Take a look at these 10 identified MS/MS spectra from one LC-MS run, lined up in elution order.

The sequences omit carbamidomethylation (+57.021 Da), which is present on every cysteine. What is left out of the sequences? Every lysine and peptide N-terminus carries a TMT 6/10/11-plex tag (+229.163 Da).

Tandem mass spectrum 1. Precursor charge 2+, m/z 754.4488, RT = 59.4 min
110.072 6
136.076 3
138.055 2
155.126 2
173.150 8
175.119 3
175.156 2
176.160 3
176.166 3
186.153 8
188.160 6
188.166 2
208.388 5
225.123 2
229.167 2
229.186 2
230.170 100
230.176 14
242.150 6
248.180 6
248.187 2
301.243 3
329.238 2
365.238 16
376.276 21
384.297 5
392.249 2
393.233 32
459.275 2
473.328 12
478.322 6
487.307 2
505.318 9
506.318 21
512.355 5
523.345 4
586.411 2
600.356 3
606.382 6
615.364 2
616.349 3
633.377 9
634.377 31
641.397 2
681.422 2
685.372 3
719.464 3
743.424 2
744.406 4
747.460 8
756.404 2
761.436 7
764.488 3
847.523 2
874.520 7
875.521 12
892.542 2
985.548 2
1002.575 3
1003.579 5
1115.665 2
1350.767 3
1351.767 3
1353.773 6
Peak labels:
y1	376.276
y2	505.318
y3	633.377
y4	761.436
y5	874.520
y6	1002.575
y7	1115.665
b1	393.233
b2	506.318
b3	634.377
b4	747.460
b5	875.521
b6	1003.579
y2-H2O	487.307
y3-H2O	615.364
y3-NH3	616.349
y4-H2O	743.424
y4-NH3	744.406
a1	365.238
a2	478.322
a3	606.382
a4	719.464
a5	847.523
int(LQ)	242.150
immonium Y	136.076
tag ion	230.170
Possible peptides:
1) YLQLQQEK	99%
Molecular formula: C63[13C]8H116N14[15N]2O19 | Calculated mass: 1506.8812 Da

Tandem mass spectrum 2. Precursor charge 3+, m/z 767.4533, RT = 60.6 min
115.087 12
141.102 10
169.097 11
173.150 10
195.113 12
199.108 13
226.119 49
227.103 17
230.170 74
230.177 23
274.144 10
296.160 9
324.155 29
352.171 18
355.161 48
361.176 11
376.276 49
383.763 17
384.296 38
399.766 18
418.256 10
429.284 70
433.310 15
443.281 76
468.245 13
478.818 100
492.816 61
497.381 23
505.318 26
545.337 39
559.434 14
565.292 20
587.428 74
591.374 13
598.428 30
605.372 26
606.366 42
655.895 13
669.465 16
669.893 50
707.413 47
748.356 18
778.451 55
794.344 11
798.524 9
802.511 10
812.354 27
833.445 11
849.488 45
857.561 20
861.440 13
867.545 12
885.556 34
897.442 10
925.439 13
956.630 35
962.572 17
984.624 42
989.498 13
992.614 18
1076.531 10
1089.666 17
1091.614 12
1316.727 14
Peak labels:
y1	376.276
y2	505.318
y3	606.366
y4	707.413
y5	778.451
y6	849.488
y7	962.572
y8	1091.614
y10	1316.727
b1	587.428
b3	798.524
b3++	399.766
b4	885.556
b4++	443.281
b5	984.624
b5++	492.816
b7++	605.372
b8++	669.893
b4-H2O	867.545
a1	559.434
a4	857.561
a5	956.630
int(PQ)	226.119
int(PQE)	355.161
int(PQEL)	468.245
tag ion	230.170
Possible peptides:
1) KPNSVPQELAATTEK	99%
Molecular formula: C93[13C]12H177N22[15N]3O31 | Calculated mass: 2299.3356 Da

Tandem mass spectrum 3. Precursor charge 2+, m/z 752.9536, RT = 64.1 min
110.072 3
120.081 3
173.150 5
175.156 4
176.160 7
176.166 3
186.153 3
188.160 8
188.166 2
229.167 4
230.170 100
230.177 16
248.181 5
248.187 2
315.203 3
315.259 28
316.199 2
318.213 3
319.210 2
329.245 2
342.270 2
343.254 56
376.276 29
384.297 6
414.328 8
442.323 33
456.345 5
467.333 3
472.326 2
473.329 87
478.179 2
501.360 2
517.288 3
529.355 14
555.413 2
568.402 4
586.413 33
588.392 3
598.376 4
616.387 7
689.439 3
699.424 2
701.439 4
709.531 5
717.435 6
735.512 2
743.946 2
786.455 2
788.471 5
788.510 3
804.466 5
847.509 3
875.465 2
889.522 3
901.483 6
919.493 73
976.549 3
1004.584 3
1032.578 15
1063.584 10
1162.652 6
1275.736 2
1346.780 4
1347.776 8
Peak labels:
y1	376.276
y2	473.329
y3	586.413
y4	701.439
y5	788.471
y6	889.522
y7	976.549
y8	1063.584
y9	1162.652
b1	343.254
b2	442.323
b3	529.355
b4	616.387
b5	717.435
b6	804.466
b7	919.493
b8	1032.578
y3-H2O	568.402
b4-H2O	598.376
b5-H2O	699.424
b6-H2O	786.455
b7-H2O	901.483
a1	315.259
a2	414.328
a3	501.360
a4	588.392
a5	689.439
a8	1004.584
prec-H2O++	743.946
tag ion	230.170
Possible peptides:
1) LVSSTSDLPK	99%
Molecular formula: C61[13C]8H119N13[15N]2O21 | Calculated mass: 1503.8914 Da

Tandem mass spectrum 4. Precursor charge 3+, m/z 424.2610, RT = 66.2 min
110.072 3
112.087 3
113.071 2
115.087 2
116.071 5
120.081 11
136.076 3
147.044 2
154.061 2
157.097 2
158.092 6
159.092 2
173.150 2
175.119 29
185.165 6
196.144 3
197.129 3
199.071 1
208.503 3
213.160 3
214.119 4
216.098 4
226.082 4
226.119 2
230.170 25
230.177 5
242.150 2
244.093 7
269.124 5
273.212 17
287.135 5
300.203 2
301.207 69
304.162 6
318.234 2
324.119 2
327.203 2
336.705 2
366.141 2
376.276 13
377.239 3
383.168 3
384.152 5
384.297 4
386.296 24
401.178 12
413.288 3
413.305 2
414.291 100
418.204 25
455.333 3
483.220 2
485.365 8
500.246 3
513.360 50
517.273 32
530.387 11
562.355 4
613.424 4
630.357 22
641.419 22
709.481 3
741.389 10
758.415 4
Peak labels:
y1	175.119
y2	304.162
y3	418.204
y4	517.273
y5	630.357
y6	758.415
b1	301.207
b2	414.291
b3	513.360
b4	641.419
y1-NH3	158.092
y2-NH3	287.135
y3-NH3	401.178
y4-NH3	500.246
y6-NH3	741.389
a1	273.212
a2	386.296
a3	485.365
a4	613.424
int(IV-CO)	185.165
int(IV)	213.160
int(VN)	214.119
int(NE-CO)	216.098
int(NE-H2O)	226.082
int(QL)	242.150
int(NE)	244.093
int(LVN)	327.203
immonium R-NH3	112.087
tag ion	230.170
Possible peptides:
1) AIVQLVNER	99%
Molecular formula: C53[13C]4H100N15[15N]O16 | Calculated mass: 1269.7608 Da

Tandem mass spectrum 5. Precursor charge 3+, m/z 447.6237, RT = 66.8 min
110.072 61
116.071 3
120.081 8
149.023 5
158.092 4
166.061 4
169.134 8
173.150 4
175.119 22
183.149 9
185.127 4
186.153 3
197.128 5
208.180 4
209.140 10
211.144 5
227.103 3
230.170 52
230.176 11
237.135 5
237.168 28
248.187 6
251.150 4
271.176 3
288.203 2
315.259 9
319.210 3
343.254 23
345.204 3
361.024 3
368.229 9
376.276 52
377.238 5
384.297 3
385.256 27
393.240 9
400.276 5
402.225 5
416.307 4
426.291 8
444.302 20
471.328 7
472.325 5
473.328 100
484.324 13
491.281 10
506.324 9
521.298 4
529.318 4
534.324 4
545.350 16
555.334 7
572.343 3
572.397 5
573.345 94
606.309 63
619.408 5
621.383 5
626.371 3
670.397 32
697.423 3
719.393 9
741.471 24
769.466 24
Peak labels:
y1	376.276
y2	473.328
y2++	237.168
y3	572.397
b1	343.254
b2	444.302
b3	573.345
b4	670.397
b5	769.466
b2-H2O	426.291
b3-H2O	555.334
a1	315.259
a2	416.307
a3	545.350
a5	741.471
int(PV-CO)	169.134
int(PV)	197.128
int(EP)	227.103
tag ion	230.170
Possible peptides:
1) LTEPVVPK	99%
Molecular formula: C57[13C]8H111N11[15N]2O16 | Calculated mass: 1339.8481 Da

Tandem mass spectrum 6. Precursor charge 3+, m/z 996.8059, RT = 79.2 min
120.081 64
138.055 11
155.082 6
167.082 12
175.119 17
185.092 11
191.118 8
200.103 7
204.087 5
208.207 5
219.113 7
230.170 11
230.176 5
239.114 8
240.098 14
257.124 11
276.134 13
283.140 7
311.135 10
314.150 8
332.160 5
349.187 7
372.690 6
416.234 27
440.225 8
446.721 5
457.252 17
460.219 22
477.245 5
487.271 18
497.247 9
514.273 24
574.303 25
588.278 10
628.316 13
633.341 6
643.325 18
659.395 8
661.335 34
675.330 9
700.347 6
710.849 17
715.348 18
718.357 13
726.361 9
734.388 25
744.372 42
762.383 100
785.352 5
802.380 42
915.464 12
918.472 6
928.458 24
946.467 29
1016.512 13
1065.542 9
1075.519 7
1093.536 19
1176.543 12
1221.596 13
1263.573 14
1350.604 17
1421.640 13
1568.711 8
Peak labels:
y1	175.119
y4	457.252
y5	514.273
y6	628.316
y7	715.348
y8	802.380
y9	915.464
y10	1016.512
y11	1176.543
y12	1263.573
y13	1350.604
y14	1421.640
y15	1568.711
b2	416.234
b3	487.271
b4	574.303
b5	661.335
b6	762.383
b8	946.467
b9	1093.536
b10	1221.596
y4-NH3	440.225
y5-NH3	497.247
y8-NH3	785.352
b5-H2O	643.325
b6-H2O	744.372
b8-H2O	928.458
b9-H2O	1075.519
a5	633.341
a6	734.388
a8	918.472
a9	1065.542
int(GP)	155.082
int(PS-H2O)	167.082
int(PS)	185.092
int(AF-CO)	191.118
int(QA)	200.103
int(AF)	219.113
int(QQ)	257.124
int(FQ)	276.134
int(PGQ)	283.140
int(PSF-H2O)	314.150
int(PSF)	332.160
int(PSFQ)	460.219
int(PSFQQ)	588.278
immonium F	120.081
tag ion	230.170
Possible peptides:
1) ADASSTPSFQQAFASSCTISSNGPGQR	99%
Molecular formula: C121[13C]4H195N36[15N]O46S | Calculated mass: 2987.3882 Da

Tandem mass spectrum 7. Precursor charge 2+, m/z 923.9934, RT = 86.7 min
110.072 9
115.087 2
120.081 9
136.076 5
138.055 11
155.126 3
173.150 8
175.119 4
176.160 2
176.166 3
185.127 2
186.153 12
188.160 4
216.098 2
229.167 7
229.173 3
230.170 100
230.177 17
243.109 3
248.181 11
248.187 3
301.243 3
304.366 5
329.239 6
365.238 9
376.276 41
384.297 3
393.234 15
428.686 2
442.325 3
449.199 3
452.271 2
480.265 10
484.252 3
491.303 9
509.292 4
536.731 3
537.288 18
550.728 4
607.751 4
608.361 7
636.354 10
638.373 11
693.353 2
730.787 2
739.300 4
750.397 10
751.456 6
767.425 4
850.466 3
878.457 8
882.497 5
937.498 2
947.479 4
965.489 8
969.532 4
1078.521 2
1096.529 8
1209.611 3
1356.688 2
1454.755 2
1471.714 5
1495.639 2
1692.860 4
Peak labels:
y1	376.276
y2	491.303
y3	638.373
y4	751.456
y5	882.497
y6	969.532
y11	1454.755
b1	393.234
b2	480.265
b3	537.288
b4	636.354
b5	750.397
b6	878.457
b7	965.489
b8	1096.529
b9	1209.611
b10	1356.688
b11	1471.714
b7-H2O	947.479
b8-H2O	1078.521
a1	365.238
a2	452.271
a3	509.292
a4	608.361
a6	850.466
a7	937.498
int(QS)	216.098
int(NQ)	243.109
immonium F	120.081
immonium Y	136.076
tag ion	230.170
Possible peptides:
1) YSGVNQSMLFDK	99%
Molecular formula: C77[13C]8H133N17[15N]2O24S | Calculated mass: 1845.9701 Da

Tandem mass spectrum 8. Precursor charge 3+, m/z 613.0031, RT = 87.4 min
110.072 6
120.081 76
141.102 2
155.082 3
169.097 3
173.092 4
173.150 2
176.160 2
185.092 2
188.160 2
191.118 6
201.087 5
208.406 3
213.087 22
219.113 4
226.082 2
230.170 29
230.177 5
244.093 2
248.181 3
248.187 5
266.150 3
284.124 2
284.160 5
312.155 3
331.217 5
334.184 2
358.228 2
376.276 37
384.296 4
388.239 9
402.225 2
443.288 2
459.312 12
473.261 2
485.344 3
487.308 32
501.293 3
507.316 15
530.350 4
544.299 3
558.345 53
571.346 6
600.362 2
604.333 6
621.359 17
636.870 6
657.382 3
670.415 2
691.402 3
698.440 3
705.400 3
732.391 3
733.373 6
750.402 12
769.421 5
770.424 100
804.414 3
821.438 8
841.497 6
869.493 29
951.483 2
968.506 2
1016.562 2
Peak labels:
y1	376.276
y2	507.316
y3	621.359
y4	750.402
y5	821.438
y6	968.506
b1	331.217
b2	388.239
b3	487.308
b4	558.345
b6	770.424
b7	869.493
b8	1016.562
y3-NH3	604.333
y4-H2O	732.391
y4-NH3	733.373
y5-NH3	804.414
y6-NH3	951.483
a3	459.312
a4	530.350
a7	841.497
int(AP-CO)	141.102
int(AP)	169.097
int(AE-CO)	173.092
int(PD-CO)	185.092
int(FA-CO)	191.118
int(AE)	201.087
int(PD)	213.087
int(FA)	219.113
int(EN-H2O)	226.082
int(EN)	244.093
int(APD)	284.124
int(PDV)	312.155
immonium F	120.081
tag ion	230.170
Possible peptides:
1) TGVAPDVFAENMK	99%
Molecular formula: C76[13C]8H135N17[15N]2O24S | Calculated mass: 1835.9857 Da

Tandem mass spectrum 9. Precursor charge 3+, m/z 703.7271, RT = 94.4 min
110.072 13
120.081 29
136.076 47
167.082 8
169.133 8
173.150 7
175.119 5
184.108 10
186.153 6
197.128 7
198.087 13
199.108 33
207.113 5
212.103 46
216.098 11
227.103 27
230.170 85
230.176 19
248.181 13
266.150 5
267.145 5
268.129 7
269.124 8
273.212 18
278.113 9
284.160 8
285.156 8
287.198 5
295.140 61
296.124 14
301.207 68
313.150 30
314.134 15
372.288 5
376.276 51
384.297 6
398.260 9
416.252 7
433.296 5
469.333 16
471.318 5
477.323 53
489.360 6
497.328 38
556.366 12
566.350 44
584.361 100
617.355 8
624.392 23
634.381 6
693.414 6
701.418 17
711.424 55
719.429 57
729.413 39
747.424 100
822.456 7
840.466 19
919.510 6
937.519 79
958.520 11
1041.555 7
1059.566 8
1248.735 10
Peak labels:
y1	376.276
y2	477.323
y3	624.392
y4	711.424
y5	840.466
y6	937.519
b1	301.207
b2	398.260
b3	497.328
b4	584.361
b5	747.424
b7	958.520
b8	1059.566
y4-H2O	693.414
y5-H2O	822.456
y6-H2O	919.510
b4-H2O	566.350
b5-H2O	729.413
b8-H2O	1041.555
a1	273.212
a3	469.333
a4	556.366
a5	719.429
int(PV-CO)	169.133
int(PN-CO)	184.108
int(PV)	197.128
int(NT-H2O)	198.087
int(PE-CO)	199.108
int(PN)	212.103
int(NT)	216.098
int(PE)	227.103
int(PVS-H2O)	266.150
int(PVS)	284.160
int(PNT-H2O)	295.140
int(PES-H2O)	296.124
int(PNT)	313.150
int(PES)	314.134
immonium F	120.081
immonium Y	136.076
tag ion	230.170
Possible peptides:
1) APVSYPNTLPESFTK	99%
Molecular formula: C92[13C]8H155N19[15N]2O28 | Calculated mass: 2108.1560 Da

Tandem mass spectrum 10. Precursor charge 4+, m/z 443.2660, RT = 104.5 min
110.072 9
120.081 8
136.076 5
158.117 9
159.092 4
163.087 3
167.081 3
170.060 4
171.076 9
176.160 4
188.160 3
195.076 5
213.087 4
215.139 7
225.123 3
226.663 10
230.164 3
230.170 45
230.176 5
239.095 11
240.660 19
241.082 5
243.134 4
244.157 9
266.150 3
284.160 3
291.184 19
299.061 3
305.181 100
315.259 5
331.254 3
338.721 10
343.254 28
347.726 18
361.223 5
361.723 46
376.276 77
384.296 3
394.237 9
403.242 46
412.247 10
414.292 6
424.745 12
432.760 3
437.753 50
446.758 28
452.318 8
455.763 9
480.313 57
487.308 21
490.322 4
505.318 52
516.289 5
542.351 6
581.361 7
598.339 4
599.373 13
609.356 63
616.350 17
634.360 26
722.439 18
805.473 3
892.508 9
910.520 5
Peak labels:
y1	376.276
y2	505.318
y3	634.360
b1	343.254
b2	480.313
b2++	240.660
b3	609.356
b3++	305.181
b4	722.439
b4++	361.723
b5++	412.247
b6	910.520
b6++	455.763
y2-H2O	487.308
y2-H2O++	244.157
y3-H2O	616.350
y7-NH3++	516.289
b5-H2O	805.473
b5-H2O++	403.242
b6-H2O	892.508
b6-H2O++	446.758
a1	315.259
a2	452.318
int(LT)	215.139
int(EL-H2O)	225.123
int(EL)	243.134
immonium H	110.072
tag ion	230.170
Possible peptides:
1) LHELTSLLEEK	99%
Molecular formula: C74[13C]8H138N16[15N]2O24 | Calculated mass: 1769.0340 Da

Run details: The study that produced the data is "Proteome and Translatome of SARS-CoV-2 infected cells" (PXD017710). Sample from Homo sapiens. Human cells were infected with SARS-CoV-2 and their proteome and translatome were profiled at 2, 6, 10 and 24 hours after infection. Samples were multiplexed with TMT labelling, with a bridge channel of control sample, and the pooled multiplex was fractionated by high-pH reversed-phase chromatography. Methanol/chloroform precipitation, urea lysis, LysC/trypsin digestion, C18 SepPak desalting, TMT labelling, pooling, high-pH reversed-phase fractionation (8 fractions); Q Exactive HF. Recorded for this sample: run type: fraction series; material: cells; fraction: 5. Proteins were digested with trypsin. The instrument was Q Exactive HF, and the fragmentation method was HCD.